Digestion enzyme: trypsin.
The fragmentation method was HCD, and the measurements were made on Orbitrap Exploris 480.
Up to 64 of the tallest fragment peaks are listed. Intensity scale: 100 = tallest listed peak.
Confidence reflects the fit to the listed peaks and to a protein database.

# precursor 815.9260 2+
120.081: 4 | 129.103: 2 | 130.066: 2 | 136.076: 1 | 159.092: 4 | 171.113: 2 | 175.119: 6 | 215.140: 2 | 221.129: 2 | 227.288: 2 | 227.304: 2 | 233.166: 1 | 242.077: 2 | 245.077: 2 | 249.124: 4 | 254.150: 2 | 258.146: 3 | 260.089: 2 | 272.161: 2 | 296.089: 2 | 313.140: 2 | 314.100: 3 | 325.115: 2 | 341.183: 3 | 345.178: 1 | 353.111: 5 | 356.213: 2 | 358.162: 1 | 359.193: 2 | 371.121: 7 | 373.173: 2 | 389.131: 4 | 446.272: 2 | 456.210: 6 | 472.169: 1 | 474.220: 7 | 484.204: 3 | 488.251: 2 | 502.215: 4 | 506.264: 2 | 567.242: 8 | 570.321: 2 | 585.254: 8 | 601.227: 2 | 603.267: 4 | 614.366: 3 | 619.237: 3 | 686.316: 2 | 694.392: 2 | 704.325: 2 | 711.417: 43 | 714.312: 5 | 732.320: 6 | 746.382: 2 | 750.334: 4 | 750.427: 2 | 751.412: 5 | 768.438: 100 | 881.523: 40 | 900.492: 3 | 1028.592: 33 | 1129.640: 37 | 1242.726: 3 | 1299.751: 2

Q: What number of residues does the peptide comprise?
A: Its length is 16 residues.

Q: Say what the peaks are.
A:
175.119: y1
446.272: y4
614.366: y6
711.417: y7
768.438: y8
881.523: y9
1028.592: y10
1129.640: y11
1242.726: y12
1299.751: y13
751.412: y15 2+
245.077: b2
389.131: b4
502.215: b5
603.267: b6
750.334: b7
694.392: y7-NH3
750.427: y8-H2O
314.100: b3-H2O
371.121: b4-H2O
484.204: b5-H2O
585.254: b6-H2O
732.320: b7-H2O
474.220: a5
171.113: internal GL
215.140: internal LT
221.129: internal TF-CO
242.077: internal DSG-H2O
249.124: internal TF
254.150: internal GLT-H2O
258.146: internal SGL
260.089: internal DSG
272.161: internal GLT
359.193: internal SGLT
373.173: internal DSGL
120.081: immonium F

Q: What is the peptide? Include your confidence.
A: EDSGLTFIGPPASAIR - confident

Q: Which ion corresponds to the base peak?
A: Peak at m/z 768.438, assigned y8: the last 8 residues (GPPASAIR), charge 1+.

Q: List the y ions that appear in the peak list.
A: y1, y4, y6, y7, y8, y9, y10, y11, y12, y13 and y15.

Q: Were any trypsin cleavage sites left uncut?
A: None were missed.